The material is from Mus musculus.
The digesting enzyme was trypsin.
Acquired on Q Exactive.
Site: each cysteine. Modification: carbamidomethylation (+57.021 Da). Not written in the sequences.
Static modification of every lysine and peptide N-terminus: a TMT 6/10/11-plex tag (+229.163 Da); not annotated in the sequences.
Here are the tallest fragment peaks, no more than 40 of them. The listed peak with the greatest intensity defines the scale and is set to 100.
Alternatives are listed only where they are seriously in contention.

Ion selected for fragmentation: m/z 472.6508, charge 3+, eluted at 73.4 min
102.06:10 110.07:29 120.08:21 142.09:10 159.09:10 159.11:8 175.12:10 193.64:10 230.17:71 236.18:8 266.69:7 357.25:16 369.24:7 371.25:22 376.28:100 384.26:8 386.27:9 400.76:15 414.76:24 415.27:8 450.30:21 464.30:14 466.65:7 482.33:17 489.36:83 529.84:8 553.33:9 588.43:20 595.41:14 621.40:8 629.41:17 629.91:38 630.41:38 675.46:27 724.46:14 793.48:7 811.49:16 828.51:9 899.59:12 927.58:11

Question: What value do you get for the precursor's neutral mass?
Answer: (m/z − 1.00728) × 3 = 1414.931 Da.

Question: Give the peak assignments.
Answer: 102.06 immonium E, 193.64 b1++, 230.17 tag ion, 371.25 b4++, 376.28 y1, 386.27 b1, 414.76 b5++, 450.30 y6-H2O++, 464.30 b6++, 466.65 prec-H2O+++, 482.33 b2-NH3, 489.36 y2, 588.43 y3, 595.41 b3-NH3, 675.46 y4, 724.46 b4-NH3, 811.49 b5-NH3, 828.51 b5, 899.59 y6-H2O, 927.58 b6

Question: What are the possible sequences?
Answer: RILESVIK 99%